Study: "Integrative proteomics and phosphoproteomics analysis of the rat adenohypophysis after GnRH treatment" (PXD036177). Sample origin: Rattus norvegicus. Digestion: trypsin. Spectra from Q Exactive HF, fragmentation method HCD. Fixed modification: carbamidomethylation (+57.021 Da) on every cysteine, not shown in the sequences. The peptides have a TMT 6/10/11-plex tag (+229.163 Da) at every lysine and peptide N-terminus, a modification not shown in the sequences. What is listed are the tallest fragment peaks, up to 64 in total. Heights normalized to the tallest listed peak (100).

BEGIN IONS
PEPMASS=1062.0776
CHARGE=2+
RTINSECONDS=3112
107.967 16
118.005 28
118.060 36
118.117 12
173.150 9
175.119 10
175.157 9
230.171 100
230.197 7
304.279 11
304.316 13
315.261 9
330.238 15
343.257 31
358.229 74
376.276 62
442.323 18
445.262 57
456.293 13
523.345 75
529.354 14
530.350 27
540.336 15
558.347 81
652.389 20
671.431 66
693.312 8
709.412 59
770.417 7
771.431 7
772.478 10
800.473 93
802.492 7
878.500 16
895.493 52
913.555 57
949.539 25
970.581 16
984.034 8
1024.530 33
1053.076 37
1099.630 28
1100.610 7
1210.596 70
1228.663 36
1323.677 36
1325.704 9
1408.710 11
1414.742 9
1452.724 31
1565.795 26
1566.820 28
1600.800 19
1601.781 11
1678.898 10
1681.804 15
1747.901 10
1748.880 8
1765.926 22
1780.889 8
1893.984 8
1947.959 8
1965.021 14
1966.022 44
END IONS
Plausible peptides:
* QSILELGEEWGEFK, probability 0.99
Mods: only the fixed ones
Formula: C92[13C]8H153N19[15N]2O29
Calculated monoisotopic mass: 2122.1352 Da
Explained intensity: 72%
Order not fixed by the main ion series: none
Peaks accounted for: whole tag at 230.17, a1+ at 330.24, b1+ at 358.23, y1+ at 376.28, b2+ at 445.26, y2+ at 523.35, a3+ at 530.35, b3-H2O+ at 540.34, b3+ at 558.35, y3+ at 652.39, b4+ at 671.43, y4+ at 709.41, a5+ at 772.48, b5+ at 800.47, y5+ at 895.49, b6+ at 913.56, b7+ at 970.58, y6+ at 1024.53, prec-H2O++ at 1053.08, b8+ at 1099.63, y8+ at 1210.60, b9+ at 1228.66, y9+ at 1323.68, b10+ at 1414.74, y10+ at 1452.72, y11+ at 1565.80, b12+ at 1600.80, y12+ at 1678.90, y13-NH3+ at 1748.88, y13+ at 1765.93